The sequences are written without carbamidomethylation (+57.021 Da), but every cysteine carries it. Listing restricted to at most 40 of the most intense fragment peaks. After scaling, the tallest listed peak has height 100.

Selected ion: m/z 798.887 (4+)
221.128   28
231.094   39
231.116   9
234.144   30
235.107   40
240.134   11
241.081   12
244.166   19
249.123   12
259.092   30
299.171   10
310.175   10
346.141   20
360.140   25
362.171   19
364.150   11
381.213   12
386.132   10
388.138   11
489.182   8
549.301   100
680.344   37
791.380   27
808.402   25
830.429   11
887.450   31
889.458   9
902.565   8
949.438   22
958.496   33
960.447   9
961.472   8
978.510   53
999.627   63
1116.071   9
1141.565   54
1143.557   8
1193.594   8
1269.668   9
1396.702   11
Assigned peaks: [(234.144, "y2 +SK"), (381.213, "y3 +F"), (549.301, "y5 +PA"), (680.344, "y6 +M"), (808.402, "y7 +Q"), (978.510, "y9 +GI"), (1141.565, "y10 +Y"), (1269.668, "y11 +K"), (362.171, "b3 +VDF"), (791.380, "y7-NH3"), (961.472, "y9-NH3"), (221.128, "internal-FT-CO"), (235.107, "internal-FS"), (241.081, "internal-EE-H2O"), (249.123, "internal-FT"), (259.092, "internal-EE"), (299.171, "internal-GIQ"), (346.141, "internal-DFT-H2O"), (360.140, "internal-TEE"), (364.150, "internal-DFT"), (388.138, "internal-EEE"), (489.182, "internal-TEEE")]
Top hit: VDFTEEEINNMKTELEKYGIQMPAFSK via the M+1 peak [moderate, 75%]; VDFTEEEIN(+0.98)NMKTELEKYGIQMPAFSK [very low, 5%]; VDFTEEEINN(+0.98)MKTELEKYGIQMPAFSK [very low, 5%]
Source protein: Ras GTPase-activating-like protein IQGAP1 (IQGAP1, P46940)
Position in protein: 175-201
Species: Homo sapiens
Observed mass: 3191.519 Da (M+1 peak)

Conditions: Derived from Homo sapiens. Conditions of this sample: material: colon mucosa biopsy; clinical group: rheumatoid arthritis, gastrointestinal healthy; method: label-free LC-MS/MS, Q Exactive Plus, positive DDA. enzyme=trypsin. Fragmented using HCD.